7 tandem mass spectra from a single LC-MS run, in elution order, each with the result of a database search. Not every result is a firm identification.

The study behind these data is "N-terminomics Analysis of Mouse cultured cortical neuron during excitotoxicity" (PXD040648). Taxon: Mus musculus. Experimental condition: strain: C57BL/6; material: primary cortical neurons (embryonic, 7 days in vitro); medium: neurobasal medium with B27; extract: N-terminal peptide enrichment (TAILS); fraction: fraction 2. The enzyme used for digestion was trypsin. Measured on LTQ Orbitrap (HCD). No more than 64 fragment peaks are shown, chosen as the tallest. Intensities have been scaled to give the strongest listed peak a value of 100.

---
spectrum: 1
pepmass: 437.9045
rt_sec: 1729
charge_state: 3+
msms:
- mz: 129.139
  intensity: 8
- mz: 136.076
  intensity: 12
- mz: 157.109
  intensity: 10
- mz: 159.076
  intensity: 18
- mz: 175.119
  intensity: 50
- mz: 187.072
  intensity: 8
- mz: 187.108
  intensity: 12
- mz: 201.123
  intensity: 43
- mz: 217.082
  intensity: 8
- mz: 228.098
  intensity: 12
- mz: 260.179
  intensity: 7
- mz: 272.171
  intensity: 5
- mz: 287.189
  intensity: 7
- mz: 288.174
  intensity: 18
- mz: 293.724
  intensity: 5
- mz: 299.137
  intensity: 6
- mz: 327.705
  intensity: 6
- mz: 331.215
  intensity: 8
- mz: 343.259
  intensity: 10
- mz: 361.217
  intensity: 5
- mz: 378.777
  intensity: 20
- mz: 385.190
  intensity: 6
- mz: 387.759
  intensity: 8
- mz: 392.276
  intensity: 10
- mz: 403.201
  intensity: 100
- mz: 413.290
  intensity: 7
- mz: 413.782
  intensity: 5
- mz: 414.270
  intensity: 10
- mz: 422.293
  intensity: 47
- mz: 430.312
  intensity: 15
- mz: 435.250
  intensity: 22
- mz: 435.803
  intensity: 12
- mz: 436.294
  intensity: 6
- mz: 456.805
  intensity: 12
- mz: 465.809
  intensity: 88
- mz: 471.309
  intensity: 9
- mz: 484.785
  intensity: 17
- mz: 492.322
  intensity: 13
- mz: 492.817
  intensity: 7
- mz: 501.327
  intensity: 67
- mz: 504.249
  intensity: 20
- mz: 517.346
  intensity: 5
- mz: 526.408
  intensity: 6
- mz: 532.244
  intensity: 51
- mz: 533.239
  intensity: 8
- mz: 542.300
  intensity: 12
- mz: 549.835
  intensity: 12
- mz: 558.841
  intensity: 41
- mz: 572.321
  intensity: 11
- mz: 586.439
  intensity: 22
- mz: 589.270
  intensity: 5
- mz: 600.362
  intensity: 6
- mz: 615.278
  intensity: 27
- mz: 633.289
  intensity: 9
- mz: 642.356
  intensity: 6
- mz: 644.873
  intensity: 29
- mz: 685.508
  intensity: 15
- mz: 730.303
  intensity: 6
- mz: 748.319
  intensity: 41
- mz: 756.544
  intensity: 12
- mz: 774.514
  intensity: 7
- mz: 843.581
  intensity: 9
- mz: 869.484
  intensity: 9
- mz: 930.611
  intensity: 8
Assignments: {"175.12": "y1 +R", "361.22": "y3 +SV", "517.35": "y4 +K(me2)", "327.71": "y5(2+) +H", "869.48": "y8 +GGT", "435.25": "y8(2+)", "484.79": "y9(2+) +V", "542.30": "y10(2+) +D", "157.11": "y1-H2O", "201.12": "a2"}
ID: DLDVGGTHK(me2)SVR
Probability: 0.75
Runners-up: none of these, probability 0.25

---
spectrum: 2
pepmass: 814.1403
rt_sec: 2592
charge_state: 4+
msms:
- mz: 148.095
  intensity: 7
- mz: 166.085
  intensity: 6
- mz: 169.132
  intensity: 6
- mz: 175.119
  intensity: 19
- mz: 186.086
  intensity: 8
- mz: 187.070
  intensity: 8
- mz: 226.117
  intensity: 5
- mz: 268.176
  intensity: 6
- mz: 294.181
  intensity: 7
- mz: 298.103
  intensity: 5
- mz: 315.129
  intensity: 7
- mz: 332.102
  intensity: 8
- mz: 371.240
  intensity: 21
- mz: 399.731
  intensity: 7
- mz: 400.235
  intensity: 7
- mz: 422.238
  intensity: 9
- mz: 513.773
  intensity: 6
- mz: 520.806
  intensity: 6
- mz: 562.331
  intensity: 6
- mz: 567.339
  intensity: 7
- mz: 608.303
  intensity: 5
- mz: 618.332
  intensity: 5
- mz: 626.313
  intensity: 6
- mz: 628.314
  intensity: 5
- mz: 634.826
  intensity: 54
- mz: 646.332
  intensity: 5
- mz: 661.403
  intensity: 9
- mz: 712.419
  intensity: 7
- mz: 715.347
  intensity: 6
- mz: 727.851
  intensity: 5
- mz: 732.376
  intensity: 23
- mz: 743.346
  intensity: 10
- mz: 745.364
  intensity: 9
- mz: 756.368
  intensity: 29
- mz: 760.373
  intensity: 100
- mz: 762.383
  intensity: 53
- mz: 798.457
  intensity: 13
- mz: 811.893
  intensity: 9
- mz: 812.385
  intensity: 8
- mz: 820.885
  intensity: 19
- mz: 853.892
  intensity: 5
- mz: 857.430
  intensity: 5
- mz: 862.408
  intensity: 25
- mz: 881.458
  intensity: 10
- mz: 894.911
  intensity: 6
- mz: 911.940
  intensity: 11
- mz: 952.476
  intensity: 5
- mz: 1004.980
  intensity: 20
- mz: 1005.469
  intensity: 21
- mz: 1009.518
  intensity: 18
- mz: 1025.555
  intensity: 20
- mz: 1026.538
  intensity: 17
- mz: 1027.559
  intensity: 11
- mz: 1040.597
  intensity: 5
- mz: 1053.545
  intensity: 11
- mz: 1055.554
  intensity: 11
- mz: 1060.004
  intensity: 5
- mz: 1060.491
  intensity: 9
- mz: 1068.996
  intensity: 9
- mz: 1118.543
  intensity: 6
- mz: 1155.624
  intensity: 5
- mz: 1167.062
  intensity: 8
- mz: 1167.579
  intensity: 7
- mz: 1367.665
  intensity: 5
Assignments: {"175.12": "y1 +R", "371.24": "y3 +PV", "712.42": "y6 +QGR", "1026.54": "y10", "513.77": "y10(2+)", "634.83": "y12(2+) +NQ", "727.85": "y14(2+) +AD", "756.37": "y15(2+) +G", "820.89": "y16(2+) +E", "268.18": "b2 +R(me)P", "646.33": "b5 +QYS", "760.37": "b6 +N", "857.43": "b7 +P", "1053.55": "b9 +PV", "1367.67": "b12 +QGE", "567.34": "y5-NH3", "881.46": "y8-NH3", "1009.52": "y10-NH3", "626.31": "y12-NH3(2+)", "811.89": "y16-H2O(2+)", "812.39": "y16-NH3(2+)", "628.31": "b5-H2O", "743.35": "b6-NH3", "618.33": "a5", "732.38": "a6", "1025.56": "a9", "186.09": "internal QG", "187.07": "internal GE", "226.12": "internal PQ", "294.18": "internal PPV", "315.13": "internal QGE", "422.24": "internal PPVQ", "608.30": "internal PPVQGE"}
ID: R(me)PQYSNPPVQGEVM(ox)EGADNQGAGEQGRPVR
Probability: 0.40
Runners-up: none of these, probability 0.60

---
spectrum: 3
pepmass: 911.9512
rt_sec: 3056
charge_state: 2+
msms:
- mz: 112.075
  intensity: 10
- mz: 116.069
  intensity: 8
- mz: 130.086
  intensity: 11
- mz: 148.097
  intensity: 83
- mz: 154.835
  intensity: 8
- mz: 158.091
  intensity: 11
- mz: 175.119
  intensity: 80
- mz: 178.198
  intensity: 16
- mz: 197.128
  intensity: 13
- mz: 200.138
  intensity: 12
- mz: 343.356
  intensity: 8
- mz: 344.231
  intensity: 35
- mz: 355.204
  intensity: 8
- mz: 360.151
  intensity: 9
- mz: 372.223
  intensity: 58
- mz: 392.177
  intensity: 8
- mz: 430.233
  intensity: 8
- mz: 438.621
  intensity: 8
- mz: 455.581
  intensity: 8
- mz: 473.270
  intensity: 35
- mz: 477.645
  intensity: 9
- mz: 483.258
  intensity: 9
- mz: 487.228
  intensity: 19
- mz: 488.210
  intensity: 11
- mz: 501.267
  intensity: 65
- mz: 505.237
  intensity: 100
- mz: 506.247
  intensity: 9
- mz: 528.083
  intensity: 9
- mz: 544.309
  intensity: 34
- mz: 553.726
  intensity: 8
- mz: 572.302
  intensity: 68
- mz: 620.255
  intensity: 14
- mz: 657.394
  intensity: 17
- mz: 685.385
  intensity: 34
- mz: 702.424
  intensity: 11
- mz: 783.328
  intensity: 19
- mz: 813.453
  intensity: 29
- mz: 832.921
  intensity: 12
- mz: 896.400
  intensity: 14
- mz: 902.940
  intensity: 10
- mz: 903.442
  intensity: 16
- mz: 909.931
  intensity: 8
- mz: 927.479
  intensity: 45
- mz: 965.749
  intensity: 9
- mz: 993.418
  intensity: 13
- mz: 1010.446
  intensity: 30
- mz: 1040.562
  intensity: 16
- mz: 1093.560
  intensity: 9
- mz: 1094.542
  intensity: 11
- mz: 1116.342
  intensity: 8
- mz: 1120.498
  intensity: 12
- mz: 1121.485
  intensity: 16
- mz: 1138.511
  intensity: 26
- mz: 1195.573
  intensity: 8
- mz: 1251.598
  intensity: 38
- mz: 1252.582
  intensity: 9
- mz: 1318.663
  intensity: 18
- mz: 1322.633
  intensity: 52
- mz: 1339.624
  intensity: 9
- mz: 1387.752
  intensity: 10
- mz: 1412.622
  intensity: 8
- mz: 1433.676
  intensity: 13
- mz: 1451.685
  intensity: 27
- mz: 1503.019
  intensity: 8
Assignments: {"175.12": "y1 +R", "505.24": "y4 +QSD", "620.26": "y5 +D", "783.33": "y6 +Y", "896.40": "y7 +I", "1010.45": "y8 +N", "1138.51": "y9 +Q", "1251.60": "y10 +L", "1322.63": "y11 +A", "1451.69": "y12 +E", "832.92": "y14(2+) +GK(me2)", "372.22": "b4", "501.27": "b5 +E", "572.30": "b6 +A", "685.39": "b7 +L", "813.45": "b8 +Q", "927.48": "b9 +N", "1040.56": "b10 +I", "1318.66": "b12 +YD", "158.09": "y1-NH3", "360.15": "y3-NH3", "487.23": "y4-H2O", "488.21": "y4-NH3", "993.42": "y8-NH3", "1120.50": "y9-H2O", "1121.49": "y9-NH3", "1433.68": "y12-H2O", "355.20": "b4-NH3", "483.26": "b5-H2O", "344.23": "a4", "473.27": "a5", "544.31": "a6", "657.39": "a7", "902.94": "parent-H2O(2+)", "903.44": "parent-NH3(2+)"}
ID: ASGK(me2)EALQNIYDQSDR
Probability: 0.85
Runners-up: none of these, probability 0.15

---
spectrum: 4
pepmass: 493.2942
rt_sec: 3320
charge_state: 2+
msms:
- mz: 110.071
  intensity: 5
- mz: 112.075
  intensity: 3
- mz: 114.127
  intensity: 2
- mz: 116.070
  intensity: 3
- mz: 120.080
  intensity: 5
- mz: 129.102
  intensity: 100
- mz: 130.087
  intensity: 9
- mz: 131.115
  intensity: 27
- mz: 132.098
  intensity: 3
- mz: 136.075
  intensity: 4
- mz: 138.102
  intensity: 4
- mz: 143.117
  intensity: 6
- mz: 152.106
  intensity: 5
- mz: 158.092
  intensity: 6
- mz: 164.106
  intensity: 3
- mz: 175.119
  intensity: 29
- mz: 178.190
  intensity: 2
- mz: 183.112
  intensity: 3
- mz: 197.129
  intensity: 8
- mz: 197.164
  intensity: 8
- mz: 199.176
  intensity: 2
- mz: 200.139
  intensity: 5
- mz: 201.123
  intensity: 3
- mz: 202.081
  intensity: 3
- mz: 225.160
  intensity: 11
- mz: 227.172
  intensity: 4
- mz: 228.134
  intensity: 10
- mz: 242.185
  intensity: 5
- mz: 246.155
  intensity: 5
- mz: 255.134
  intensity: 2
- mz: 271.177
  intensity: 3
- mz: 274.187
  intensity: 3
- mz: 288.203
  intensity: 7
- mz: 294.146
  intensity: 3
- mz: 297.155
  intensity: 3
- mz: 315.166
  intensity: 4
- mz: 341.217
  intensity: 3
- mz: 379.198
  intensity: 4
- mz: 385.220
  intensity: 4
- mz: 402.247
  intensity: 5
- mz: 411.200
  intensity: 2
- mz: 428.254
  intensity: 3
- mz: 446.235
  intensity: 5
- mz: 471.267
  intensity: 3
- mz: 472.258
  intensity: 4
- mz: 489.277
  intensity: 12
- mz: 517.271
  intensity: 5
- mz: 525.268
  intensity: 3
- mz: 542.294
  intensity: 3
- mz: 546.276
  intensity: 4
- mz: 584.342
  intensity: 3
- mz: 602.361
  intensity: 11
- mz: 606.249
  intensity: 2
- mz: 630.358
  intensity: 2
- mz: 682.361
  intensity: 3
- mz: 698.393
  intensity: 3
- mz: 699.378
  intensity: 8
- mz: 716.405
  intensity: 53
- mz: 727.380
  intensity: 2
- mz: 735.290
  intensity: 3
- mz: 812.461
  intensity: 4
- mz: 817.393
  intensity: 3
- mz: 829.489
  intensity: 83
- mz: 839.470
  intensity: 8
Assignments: {"175.12": "y1 +R", "288.20": "y2 +I", "402.25": "y3 +N", "489.28": "y4 +S", "602.36": "y5 +L", "716.41": "y6 +N", "829.49": "y7 +I", "584.34": "b5", "158.09": "y1-NH3", "271.18": "y2-NH3", "385.22": "y3-NH3", "471.27": "y4-H2O", "699.38": "y6-NH3", "812.46": "y7-NH3", "129.10": "a1", "242.19": "a2", "183.11": "internal LS-H2O", "200.14": "internal IN-CO", "201.12": "internal LS", "202.08": "internal SN", "228.13": "internal IN", "297.16": "internal NLS-H2O", "315.17": "internal NLS", "341.22": "internal INL", "428.25": "internal INLS"}
ID: (me2)-QINLSNIR
Probability: 0.90
Runners-up: none close

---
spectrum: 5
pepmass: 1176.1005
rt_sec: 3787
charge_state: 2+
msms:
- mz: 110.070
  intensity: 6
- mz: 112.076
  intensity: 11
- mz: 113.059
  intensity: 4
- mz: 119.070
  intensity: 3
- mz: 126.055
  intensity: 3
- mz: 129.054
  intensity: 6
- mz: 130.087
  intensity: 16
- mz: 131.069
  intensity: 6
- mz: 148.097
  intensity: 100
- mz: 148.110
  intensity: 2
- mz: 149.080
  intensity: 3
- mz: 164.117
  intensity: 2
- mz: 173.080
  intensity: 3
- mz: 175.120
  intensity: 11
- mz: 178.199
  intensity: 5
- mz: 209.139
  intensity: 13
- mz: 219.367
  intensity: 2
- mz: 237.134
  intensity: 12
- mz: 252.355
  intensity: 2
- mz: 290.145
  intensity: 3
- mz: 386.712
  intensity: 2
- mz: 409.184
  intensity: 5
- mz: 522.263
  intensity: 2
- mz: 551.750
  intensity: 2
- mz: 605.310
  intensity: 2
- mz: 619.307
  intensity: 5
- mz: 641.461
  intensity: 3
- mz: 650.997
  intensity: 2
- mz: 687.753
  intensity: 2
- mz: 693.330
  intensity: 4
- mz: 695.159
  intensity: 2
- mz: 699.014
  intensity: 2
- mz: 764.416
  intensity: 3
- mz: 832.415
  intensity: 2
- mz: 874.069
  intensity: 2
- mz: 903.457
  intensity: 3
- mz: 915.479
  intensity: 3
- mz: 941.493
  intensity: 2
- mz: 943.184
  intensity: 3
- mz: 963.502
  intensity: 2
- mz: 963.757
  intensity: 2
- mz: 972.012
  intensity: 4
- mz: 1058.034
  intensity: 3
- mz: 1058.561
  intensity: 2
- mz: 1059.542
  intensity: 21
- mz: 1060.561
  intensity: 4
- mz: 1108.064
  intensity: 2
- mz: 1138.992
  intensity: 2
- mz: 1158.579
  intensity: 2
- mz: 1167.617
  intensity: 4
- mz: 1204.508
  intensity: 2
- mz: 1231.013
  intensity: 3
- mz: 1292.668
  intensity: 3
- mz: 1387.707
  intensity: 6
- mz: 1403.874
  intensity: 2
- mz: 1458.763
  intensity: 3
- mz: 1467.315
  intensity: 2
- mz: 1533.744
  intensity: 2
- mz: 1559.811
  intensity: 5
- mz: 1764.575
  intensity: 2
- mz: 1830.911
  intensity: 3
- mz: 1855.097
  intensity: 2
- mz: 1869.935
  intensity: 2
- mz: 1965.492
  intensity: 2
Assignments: {"175.12": "y1 +R", "290.15": "y2 +D", "619.31": "y5 +SIE", "832.42": "y7 +NV", "903.46": "y8 +A", "1059.54": "y10 +GV", "1387.71": "y13 +GK(me2)D", "1458.76": "y14 +A", "1559.81": "y15 +T", "915.48": "y18(2+) +GNV", "972.01": "y19(2+) +L", "1058.03": "y21(2+) +GD", "237.13": "b2 +HV", "409.18": "b4 +GD", "522.26": "b5 +L", "693.33": "b7 +GN", "1292.67": "b13", "963.50": "y19-NH3(2+)", "209.14": "a2", "110.07": "immonium H"}
ID: HVGDLGNVTAGK(me2)DGVANVSIEDR
Probability: 0.85
Runners-up: none of these, probability 0.15

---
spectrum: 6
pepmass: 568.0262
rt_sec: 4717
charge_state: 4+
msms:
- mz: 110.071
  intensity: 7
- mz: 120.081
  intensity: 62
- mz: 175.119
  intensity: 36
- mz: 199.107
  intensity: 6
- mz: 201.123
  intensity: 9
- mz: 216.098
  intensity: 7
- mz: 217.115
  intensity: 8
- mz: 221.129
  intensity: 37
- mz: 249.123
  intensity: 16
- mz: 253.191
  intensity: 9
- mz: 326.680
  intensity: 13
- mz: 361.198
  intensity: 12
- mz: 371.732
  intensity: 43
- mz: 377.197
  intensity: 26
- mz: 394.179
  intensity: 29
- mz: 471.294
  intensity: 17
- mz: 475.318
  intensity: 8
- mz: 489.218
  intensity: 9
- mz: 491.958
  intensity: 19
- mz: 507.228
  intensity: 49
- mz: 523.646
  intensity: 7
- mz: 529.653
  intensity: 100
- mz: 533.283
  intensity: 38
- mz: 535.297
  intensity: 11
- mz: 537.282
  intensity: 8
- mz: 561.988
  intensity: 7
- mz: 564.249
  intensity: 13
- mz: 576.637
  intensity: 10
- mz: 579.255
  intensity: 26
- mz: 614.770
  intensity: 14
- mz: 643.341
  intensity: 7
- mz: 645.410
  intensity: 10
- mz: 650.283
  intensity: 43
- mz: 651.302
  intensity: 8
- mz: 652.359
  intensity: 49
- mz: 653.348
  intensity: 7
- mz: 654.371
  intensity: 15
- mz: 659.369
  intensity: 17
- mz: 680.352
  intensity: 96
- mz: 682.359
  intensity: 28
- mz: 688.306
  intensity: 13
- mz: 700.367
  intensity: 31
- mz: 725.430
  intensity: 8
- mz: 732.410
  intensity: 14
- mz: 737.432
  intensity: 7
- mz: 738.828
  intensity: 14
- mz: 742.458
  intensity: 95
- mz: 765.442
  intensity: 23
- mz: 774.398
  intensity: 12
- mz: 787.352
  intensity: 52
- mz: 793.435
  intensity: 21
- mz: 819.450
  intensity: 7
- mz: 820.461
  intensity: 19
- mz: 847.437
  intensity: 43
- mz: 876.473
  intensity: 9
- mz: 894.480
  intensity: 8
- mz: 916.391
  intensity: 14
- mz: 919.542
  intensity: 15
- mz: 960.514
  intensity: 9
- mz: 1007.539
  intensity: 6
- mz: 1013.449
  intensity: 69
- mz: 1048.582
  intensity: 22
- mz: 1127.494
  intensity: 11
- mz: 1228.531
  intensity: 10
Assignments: {"175.12": "y1 +R", "377.20": "y3 +AM", "579.26": "y5 +SD", "787.35": "y7 +HA", "394.18": "y7(2+)", "916.39": "y8 +E", "1013.45": "y9 +P", "507.23": "y9(2+)", "1127.49": "y10 +N", "564.25": "y10(2+)", "1228.53": "y11 +T", "614.77": "y11(2+)", "688.31": "y12(2+) +F", "738.83": "y13(2+) +T", "533.28": "b5", "680.35": "b6 +F", "793.44": "b7 +I", "894.48": "b8 +T", "876.47": "b8-H2O", "652.36": "a6", "765.44": "a7", "216.10": "internal TN", "221.13": "internal TF-CO", "249.12": "internal TF", "361.20": "internal RGF", "110.07": "immonium H", "120.08": "immonium F"}
ID: (me2)-SRGFGFITFTNPEHASDAMR
Probability: 0.90
Runners-up: none close

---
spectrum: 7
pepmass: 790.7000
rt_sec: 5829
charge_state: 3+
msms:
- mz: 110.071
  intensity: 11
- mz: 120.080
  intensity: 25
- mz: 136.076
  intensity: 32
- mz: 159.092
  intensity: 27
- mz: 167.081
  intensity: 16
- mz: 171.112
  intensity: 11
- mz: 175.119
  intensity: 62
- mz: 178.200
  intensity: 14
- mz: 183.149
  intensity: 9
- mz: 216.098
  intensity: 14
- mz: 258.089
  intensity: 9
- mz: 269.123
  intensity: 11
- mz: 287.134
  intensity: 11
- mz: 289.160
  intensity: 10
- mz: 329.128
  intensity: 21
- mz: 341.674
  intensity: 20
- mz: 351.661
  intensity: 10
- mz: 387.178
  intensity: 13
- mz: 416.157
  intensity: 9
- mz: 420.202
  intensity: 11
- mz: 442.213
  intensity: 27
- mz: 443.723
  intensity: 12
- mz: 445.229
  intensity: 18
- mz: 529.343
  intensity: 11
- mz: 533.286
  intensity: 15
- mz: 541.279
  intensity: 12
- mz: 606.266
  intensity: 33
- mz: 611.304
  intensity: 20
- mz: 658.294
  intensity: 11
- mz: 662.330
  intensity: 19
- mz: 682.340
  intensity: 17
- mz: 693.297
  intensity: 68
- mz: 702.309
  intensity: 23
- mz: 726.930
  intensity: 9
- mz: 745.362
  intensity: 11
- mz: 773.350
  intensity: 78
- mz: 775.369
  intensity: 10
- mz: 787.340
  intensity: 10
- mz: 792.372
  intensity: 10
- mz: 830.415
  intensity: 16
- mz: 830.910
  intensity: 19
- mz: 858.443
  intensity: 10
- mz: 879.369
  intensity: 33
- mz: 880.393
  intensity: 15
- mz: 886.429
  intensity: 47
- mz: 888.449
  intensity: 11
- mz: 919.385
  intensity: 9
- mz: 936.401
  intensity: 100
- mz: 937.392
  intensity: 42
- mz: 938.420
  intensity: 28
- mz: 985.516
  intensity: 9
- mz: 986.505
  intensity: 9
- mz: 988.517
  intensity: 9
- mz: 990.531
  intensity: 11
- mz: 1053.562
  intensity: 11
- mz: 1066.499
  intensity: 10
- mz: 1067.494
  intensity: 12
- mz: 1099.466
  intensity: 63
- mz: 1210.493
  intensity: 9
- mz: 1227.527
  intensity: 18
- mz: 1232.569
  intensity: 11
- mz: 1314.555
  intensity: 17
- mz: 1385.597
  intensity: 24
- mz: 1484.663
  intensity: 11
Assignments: {"175.12": "y1 +R", "606.27": "y5", "693.30": "y6 +S", "879.37": "y7 +W", "936.40": "y8 +G", "1099.47": "y9 +Y", "1227.53": "y10 +Q", "1314.56": "y11 +S", "1385.60": "y12 +A", "1484.66": "y13 +V", "445.23": "b4", "702.31": "b6 +PC(cam)", "773.35": "b7 +A", "886.43": "b8 +L", "985.52": "b9 +V", "287.13": "y2-NH3", "919.39": "y8-NH3", "1210.49": "y10-NH3", "858.44": "a8", "171.11": "internal VA", "216.10": "internal SQ", "329.13": "internal PC(cam)A", "416.16": "internal SPC(cam)A", "442.21": "internal PC(cam)AL", "541.28": "internal PC(cam)ALV", "136.08": "immonium Y", "159.09": "immonium W"}
ID: LTE(me)SPC(cam)ALVASQYGWSGNMER
Probability: 0.85
Runners-up: none of these, probability 0.15